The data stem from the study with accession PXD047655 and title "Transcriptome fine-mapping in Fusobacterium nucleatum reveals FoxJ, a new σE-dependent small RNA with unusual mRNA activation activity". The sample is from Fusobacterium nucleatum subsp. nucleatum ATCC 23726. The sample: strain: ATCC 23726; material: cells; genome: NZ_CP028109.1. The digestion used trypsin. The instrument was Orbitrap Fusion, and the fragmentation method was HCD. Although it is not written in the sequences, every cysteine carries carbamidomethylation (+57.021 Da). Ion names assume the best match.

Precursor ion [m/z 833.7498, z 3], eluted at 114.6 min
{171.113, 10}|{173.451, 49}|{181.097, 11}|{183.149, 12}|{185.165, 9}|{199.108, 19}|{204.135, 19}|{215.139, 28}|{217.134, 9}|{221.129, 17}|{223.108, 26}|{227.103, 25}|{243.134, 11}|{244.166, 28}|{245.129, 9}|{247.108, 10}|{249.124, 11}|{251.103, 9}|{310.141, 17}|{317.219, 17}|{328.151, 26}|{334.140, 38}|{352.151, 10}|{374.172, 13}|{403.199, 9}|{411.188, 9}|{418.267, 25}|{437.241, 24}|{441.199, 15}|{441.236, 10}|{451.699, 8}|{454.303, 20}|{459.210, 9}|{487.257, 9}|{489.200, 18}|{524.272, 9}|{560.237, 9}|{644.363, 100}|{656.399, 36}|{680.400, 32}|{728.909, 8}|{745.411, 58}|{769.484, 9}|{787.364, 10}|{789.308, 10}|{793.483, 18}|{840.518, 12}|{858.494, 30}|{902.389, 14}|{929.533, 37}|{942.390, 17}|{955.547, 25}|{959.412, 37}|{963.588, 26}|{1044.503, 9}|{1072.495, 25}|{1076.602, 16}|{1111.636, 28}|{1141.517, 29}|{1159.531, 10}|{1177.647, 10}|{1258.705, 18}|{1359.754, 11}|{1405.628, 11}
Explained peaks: 204.135: y(2), 317.219: y(3), 418.267: y(4), 644.363: y(6), 745.411: y(7), 858.494: y(8), 929.533: y(9), 1076.602: y(10), 1177.647: y(11), 487.257: b(4), 787.364: b(7), 902.389: b(8), 959.412: b(9), 1072.495: b(10), 1159.531: b(11), 942.390: b(9)-NH3, 1141.517: b(11)-H2O, 1405.628: b(13)-H2O, 183.149: a(2), 1044.503: a(10), 310.141: internal-TPE-H2O, 328.151: internal-TPE, 334.140: internal-SYT-H2O, 352.151: internal-SYT, 374.172: internal-PFE, 441.236: internal-ITPE, 489.200: internal-PFED, 560.237: internal-PFEDA
Plausible peptides:
* LPFEDANDGISYTFAITPETLGK - 0.99
Elemental formula: C114H171N25O38
Mass error: +2.4 ppm
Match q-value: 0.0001
From protein: Formate acetyltransferase (pflB, D5RDZ7)
Location: 643-665